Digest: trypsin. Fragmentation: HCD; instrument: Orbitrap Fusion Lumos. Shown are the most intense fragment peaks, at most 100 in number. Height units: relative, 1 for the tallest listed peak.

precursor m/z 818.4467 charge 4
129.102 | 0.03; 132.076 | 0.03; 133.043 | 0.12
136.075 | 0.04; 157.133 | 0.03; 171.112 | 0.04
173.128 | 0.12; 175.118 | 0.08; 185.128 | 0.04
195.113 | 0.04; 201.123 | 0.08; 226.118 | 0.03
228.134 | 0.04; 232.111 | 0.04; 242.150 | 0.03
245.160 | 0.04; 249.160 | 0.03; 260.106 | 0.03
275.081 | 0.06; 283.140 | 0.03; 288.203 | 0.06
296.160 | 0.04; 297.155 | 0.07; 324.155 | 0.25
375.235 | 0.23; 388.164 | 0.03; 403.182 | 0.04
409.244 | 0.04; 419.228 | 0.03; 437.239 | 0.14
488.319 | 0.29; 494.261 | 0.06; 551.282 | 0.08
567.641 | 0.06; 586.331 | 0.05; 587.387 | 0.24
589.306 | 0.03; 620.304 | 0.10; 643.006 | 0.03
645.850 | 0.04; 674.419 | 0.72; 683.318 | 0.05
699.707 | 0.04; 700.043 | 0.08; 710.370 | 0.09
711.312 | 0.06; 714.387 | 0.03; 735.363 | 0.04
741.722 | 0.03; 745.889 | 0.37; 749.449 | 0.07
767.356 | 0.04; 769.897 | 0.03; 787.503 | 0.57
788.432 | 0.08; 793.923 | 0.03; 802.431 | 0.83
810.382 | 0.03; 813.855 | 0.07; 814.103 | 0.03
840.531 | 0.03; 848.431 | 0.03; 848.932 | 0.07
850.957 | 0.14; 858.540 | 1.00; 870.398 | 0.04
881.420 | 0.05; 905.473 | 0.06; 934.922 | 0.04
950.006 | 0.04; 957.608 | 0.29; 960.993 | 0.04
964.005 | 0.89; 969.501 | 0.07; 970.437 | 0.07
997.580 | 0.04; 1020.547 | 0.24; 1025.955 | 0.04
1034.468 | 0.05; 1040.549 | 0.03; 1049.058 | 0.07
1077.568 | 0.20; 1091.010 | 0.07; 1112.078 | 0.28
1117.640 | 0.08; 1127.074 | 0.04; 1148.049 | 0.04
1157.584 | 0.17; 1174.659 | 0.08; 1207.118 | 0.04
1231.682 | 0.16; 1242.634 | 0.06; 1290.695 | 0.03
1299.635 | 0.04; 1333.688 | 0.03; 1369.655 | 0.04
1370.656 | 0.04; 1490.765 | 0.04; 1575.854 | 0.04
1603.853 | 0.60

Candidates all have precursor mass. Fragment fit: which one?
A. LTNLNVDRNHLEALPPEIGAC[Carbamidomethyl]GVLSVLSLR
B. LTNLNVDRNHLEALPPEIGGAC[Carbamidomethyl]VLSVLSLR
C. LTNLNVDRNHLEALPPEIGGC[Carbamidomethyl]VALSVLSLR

C - LTNLNVDRNHLEALPPEIGGC[Carbamidomethyl]VALSVLSLR.

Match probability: 99%
Marked peaks:
- y1, 175.12
- y2, 288.20
- y3, 375.24
- y4, 488.32
- y5, 587.39
- y6, 674.42
- y7, 787.50
- y8, 858.54
- y9, 957.61
- y10, 1117.64
- y11, 1174.66
- y12, 1231.68
- b9, 1040.55
- b10^2, 589.31
- b11, 1290.70
- b11^2, 645.85
- b12^2, 710.37
- b13, 1490.77
- b13^2, 745.89
- b14, 1603.85
- b14^2, 802.43
- b15^2, 850.96
- b15^3, 567.64
- b17^2, 964.01
- b17^3, 643.01
- b18^2, 1020.55
- b19^2, 1049.06
- b19^3, 699.71
- b20^2, 1077.57
- b21^2, 1157.58
- b22^2, 1207.12
- b23^2, 1242.63
- y8-H2O, 840.53
- b14-NH3^2, 793.92
- b25-H2O^2, 1333.69
- a14, 1575.85
- internal AL-CO, 157.13
- internal IG, 171.11
- internal LS-CO, 173.13
- internal AL, 185.13
- internal PP, 195.11
- internal LS, 201.12
- internal NL, 228.13
- internal C[Carbamidomethyl]V-CO, 232.11
- internal C[Carbamidomethyl]V, 260.11
- internal GGC[Carbamidomethyl], 275.08
- internal PPE, 324.16
- internal IGGC[Carbamidomethyl], 388.16
- internal LPPE, 437.24
- internal PPEIG, 494.26
- internal PPEIGG, 551.28
- Imm-C(cam), 133.04
- b19^3+i, 700.04